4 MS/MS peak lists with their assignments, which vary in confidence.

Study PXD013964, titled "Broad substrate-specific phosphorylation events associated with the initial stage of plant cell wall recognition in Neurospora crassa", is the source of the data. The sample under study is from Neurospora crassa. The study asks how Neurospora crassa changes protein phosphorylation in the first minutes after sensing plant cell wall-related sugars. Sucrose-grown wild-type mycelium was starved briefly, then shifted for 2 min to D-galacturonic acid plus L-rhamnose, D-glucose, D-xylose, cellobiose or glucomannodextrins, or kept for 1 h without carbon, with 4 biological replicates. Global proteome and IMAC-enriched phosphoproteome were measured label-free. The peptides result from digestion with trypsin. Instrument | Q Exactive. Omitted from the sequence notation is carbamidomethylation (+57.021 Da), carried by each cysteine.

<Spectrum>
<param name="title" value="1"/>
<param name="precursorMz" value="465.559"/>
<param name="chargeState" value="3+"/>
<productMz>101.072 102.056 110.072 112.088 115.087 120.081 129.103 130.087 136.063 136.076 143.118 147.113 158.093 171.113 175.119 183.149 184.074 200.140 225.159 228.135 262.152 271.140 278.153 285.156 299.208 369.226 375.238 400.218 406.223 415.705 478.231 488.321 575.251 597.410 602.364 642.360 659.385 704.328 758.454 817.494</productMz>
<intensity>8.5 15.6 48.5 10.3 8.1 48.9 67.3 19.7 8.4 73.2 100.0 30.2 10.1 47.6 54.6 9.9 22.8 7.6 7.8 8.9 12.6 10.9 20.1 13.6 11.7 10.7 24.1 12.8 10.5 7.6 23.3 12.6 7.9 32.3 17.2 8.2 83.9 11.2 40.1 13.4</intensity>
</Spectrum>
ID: KFSDPEVQADMK (90%)
Ion assignments: y1 = 147.113; y2 = 278.153; b4 = 478.231; b6 = 704.328; y1-H2O = 129.103; y1-NH3 = 130.087; y5-NH3 = 575.251; imm. Q = 101.072; imm. E = 102.056; imm. F = 120.081

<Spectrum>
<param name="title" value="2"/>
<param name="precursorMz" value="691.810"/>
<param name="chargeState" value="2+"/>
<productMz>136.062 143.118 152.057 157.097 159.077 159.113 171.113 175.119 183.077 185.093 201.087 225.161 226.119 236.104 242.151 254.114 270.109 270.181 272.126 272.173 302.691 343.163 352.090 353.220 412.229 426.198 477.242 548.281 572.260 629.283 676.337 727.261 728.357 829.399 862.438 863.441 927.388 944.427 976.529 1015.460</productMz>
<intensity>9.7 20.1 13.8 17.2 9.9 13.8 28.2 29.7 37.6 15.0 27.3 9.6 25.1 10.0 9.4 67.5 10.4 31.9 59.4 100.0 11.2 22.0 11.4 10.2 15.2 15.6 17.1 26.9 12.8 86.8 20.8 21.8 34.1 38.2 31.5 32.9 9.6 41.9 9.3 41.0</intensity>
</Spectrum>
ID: VGIADTVGCAS(ph)PR (99%)
Ion assignments: y1 = 175.119; y2 = 272.173; y6 = 727.261; y8 = 927.388; b2 = 157.097; b3 = 270.181; y4-H3PO4 = 412.229; y5-H3PO4 = 572.260; y6-H3PO4 = 629.283; y7-H3PO4 = 728.357; y8-H3PO4 = 829.399; y9-H3PO4 = 944.427; y10-H3PO4 = 1015.460; int. GI-CO = 143.118; int. GI = 171.113; int. GIA = 242.151

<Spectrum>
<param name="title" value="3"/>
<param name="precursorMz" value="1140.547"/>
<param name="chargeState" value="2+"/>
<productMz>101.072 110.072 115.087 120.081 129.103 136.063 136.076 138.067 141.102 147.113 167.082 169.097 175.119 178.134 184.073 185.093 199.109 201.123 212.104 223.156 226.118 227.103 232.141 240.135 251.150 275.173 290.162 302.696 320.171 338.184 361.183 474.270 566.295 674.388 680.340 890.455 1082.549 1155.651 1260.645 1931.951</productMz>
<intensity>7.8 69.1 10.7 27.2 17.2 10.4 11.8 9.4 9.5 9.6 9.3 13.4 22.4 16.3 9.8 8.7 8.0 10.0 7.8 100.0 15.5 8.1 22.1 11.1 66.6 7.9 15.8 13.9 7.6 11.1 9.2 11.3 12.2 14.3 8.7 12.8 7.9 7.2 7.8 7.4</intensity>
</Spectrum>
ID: HISLDNLETS(ph)SISESILEGR (35%); else HISLDNLETSS(ph)ISESILEGR (35%); else HISLDNLET(ph)SSISESILEGR (30%)
The fragments leave the site open.
Ion assignments for the first candidate: y1 = 175.119; y2 = 232.141; y3 = 361.183; y4 = 474.270; y6 = 674.388; y8 = 890.455; b2 = 251.150; b3 = 338.184; b5 = 566.295; b6 = 680.340; y12-H3PO4 = 1260.645; y18-H3PO4 = 1931.951; b3-H2O = 320.171; a2 = 223.156; int. IS = 201.123; imm. H = 110.072

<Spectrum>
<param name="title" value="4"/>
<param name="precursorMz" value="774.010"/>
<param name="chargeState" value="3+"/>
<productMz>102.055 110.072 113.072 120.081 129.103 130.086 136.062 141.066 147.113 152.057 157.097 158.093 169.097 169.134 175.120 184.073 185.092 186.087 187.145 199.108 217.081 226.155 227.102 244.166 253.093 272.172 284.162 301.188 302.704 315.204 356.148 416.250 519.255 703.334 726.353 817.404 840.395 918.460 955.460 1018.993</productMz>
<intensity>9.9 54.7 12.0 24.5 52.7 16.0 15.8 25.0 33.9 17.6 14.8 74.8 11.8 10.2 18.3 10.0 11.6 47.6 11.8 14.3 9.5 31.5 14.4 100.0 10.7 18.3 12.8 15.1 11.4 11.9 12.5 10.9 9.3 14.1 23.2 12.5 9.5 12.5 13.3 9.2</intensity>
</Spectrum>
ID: NASTDALRGS(ph)PDHTTNGETAPK (55%); else NAS(ph)TDALRGSPDHTTNGETAPK (15%); else NAST(ph)DALRGSPDHTTNGETAPK (15%)
The fragments leave the site open.
Ion assignments for the first candidate: y1 = 147.113; y2 = 244.166; y3 = 315.204; y4 = 416.250; y8 = 817.404; y9 = 918.460; b2 = 186.087; y1-H2O = 129.103; y1-NH3 = 130.086; y2-H2O = 226.155; y10-H2O(2+) = 519.255; y20-H3PO4(2+) = 1018.993; b10-H3PO4 = 955.460; b14-H3PO4(2+) = 703.334; a2 = 158.093; int. AP = 169.097; int. TD = 217.081; int. DH = 253.093; imm. E = 102.055; imm. H = 110.072